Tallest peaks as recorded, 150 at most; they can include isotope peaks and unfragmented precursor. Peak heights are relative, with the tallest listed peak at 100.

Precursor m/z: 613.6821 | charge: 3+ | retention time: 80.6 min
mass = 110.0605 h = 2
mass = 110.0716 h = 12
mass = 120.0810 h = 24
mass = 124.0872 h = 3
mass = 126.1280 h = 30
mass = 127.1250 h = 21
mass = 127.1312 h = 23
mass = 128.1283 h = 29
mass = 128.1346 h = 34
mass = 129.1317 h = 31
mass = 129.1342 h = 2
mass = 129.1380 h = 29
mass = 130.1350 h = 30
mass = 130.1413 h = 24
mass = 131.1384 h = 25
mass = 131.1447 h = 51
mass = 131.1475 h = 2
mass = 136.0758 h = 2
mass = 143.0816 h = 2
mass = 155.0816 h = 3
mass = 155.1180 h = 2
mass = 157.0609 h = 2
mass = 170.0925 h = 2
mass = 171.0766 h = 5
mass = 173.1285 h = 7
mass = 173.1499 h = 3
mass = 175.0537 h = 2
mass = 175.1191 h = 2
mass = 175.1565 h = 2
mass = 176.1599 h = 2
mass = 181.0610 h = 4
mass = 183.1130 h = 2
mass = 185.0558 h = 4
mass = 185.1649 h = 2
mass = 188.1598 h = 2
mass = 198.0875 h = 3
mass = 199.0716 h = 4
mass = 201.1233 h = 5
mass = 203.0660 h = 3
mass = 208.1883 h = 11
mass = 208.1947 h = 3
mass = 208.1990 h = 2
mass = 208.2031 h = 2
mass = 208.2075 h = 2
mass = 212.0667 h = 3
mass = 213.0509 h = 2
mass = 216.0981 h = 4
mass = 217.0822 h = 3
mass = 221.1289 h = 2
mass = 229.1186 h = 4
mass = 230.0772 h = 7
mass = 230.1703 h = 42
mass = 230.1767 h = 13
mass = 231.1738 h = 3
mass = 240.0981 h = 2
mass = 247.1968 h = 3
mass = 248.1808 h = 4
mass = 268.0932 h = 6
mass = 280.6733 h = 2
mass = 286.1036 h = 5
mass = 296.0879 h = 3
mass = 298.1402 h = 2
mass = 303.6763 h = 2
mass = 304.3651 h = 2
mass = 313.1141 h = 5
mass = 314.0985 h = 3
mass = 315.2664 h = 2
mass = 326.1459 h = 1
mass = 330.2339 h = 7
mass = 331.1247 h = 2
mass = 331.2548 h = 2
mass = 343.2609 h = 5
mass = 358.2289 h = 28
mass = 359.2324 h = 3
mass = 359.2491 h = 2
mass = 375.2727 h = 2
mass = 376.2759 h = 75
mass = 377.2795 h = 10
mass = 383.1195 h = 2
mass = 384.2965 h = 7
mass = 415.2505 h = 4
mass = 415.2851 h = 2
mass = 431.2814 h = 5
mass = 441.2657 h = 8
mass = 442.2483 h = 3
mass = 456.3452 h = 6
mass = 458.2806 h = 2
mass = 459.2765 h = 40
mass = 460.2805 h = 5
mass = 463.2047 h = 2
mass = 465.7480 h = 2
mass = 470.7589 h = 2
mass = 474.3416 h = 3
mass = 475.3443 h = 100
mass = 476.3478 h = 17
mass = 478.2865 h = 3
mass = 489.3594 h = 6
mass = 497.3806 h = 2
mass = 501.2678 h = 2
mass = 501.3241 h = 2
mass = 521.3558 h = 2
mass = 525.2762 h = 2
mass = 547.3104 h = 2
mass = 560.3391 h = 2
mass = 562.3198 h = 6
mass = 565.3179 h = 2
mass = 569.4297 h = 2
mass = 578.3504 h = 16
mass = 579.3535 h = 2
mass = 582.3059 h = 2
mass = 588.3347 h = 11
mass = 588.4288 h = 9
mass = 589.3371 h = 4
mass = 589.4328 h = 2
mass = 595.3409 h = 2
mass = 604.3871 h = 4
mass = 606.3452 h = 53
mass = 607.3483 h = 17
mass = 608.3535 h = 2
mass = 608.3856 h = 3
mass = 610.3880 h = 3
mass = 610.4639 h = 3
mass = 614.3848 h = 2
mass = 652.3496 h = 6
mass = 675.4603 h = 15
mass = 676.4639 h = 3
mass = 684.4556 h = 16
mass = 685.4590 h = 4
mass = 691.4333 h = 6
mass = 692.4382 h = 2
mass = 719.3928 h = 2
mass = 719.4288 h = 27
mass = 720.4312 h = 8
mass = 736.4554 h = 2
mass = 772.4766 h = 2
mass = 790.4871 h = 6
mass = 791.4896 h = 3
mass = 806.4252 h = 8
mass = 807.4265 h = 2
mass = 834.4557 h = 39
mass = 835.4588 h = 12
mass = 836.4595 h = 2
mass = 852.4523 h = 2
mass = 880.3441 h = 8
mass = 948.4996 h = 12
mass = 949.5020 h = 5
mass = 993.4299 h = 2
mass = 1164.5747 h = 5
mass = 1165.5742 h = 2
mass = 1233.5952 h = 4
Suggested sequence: [+229.1629]-QTFIDNTDSIVK[+229.1629]
Conf.: 99%
Not ruled out: -
Modified residues: a TMT 6/10/11-plex tag on the N-terminus and a TMT 6/10/11-plex tag on K12 | Chemical formula: C76[13C]8H137N17[15N]2O26 | Theoretical neutral mass: 1838.0191 Da | Error: +2.9 ppm | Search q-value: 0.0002 | Protein match: Ras GTPase-activating-like protein IQGAP2 (IQGAP2, Q13576) | Organism: Homo sapiens | Observed mass: 1838.024 Da
Fragment matches:
y1: 376.2759
y2: 475.3443
y3: 588.4288
y4: 675.4603
y5: 790.4871
b1: 358.2289
b2: 459.2765
b3: 606.3452
b4: 719.4288
b5: 834.4557
b6: 948.4996
b8: 1164.5747
y1-NH3: 359.2491
y5-H2O: 772.4766
b2-H2O: 441.2657
b2-NH3: 442.2483
b3-H2O: 588.3347
b9-H2O: 1233.5952
a1: 330.2339
a2: 431.2814
a3: 578.3504
a4: 691.4333
SI-CO internal: 173.1285
SI-H2O internal: 183.1130
DS-H2O internal: 185.0558
NT-H2O internal: 198.0875
TD-H2O internal: 199.0716
SI internal: 201.1233
DS internal: 203.0660
NT internal: 216.0981
TD internal: 217.0822
ID internal: 229.1186
DN internal: 230.0772
DNT-H2O internal: 313.1141
DNT internal: 331.1247
immonium F: 120.0810
tag ion: 230.1703
tag reporter: 126.1280
tag reporter: 127.1250
tag reporter: 127.1312
tag reporter: 128.1283
tag reporter: 128.1346
tag reporter: 129.1317
tag reporter: 129.1342
tag reporter: 129.1380
tag reporter: 130.1350
tag reporter: 130.1413
tag reporter: 131.1384
tag reporter: 131.1447
tag reporter: 131.1475
tag ion iso1: 231.1738
b1 iso1: 359.2324
y1 iso1: 377.2795
b2 iso1: 460.2805
y2 iso1: 476.3478
a3 iso1: 579.3535
b3-H2O iso1: 589.3371
y3 iso1: 589.4328
b3 iso1: 607.3483
b3 iso2: 608.3535
y4 iso1: 676.4639
a4 iso1: 692.4382
b4 iso1: 720.4312
y5 iso1: 791.4896
b5 iso1: 835.4588
b5 iso2: 836.4595
b6 iso1: 949.5020
b8 iso1: 1165.5742

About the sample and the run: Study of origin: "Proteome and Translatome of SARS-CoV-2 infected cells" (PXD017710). Organism of origin: Homo sapiens. Sample details: run type: fraction series; material: cells; fraction: 4. Peptides were generated by digestion with trypsin. Instrument: Q Exactive HF, HCD.